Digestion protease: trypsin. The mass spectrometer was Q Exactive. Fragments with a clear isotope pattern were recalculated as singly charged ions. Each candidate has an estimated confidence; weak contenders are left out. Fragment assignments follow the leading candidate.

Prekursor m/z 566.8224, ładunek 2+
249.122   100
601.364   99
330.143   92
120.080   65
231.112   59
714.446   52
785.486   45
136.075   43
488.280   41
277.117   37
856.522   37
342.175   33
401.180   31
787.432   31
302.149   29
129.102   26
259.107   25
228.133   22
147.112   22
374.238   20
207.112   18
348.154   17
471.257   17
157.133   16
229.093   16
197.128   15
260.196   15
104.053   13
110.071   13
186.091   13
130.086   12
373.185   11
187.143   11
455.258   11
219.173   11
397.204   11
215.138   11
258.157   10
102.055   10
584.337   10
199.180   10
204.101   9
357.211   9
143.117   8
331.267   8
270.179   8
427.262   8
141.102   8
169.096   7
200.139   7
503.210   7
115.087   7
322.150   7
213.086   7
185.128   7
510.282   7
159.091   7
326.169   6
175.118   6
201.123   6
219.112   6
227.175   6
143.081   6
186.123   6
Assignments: 147.112 [y1+ +K], 260.196 [y2+ +L], 374.238 [y3+ +N], 488.280 [y4+ +N], 601.364 [y5+ +L], 714.446 [y6+ +I], 785.486 [y7+ +A], 856.522 [y8+ +A], 277.117 [b2+ +EF], 348.154 [b3+ +A], 129.102 [y1-H2O+], 130.086 [y1-NH3+], 357.211 [y3-NH3+], 471.257 [y4-NH3+], 584.337 [y5-NH3+], 259.107 [b2-H2O+], 330.143 [b3-H2O+], 401.180 [b4-H2O+], 102.055 [a1+], 249.122 [a2+], 115.087 [AA-CO internal], 143.081 [AA internal], 157.133 [AI-CO internal], 185.128 [AI internal], 199.180 [IL-CO internal], 200.139 [LN-CO internal], 219.112 [FA internal], 227.175 [IL internal], 228.133 [LN internal], 229.093 [NN internal], 342.175 [LNN internal], 455.258 [ILNN internal], 120.080 [F immonium]
Top candidate: EFAAILNNLK
P(correct): 0.99
Modifications: none
Theoretical neutral mass: 1131.6288 Da
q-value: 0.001
Measured neutral mass: 1131.630 Da
Order not fixed by the main ion series: E1-F2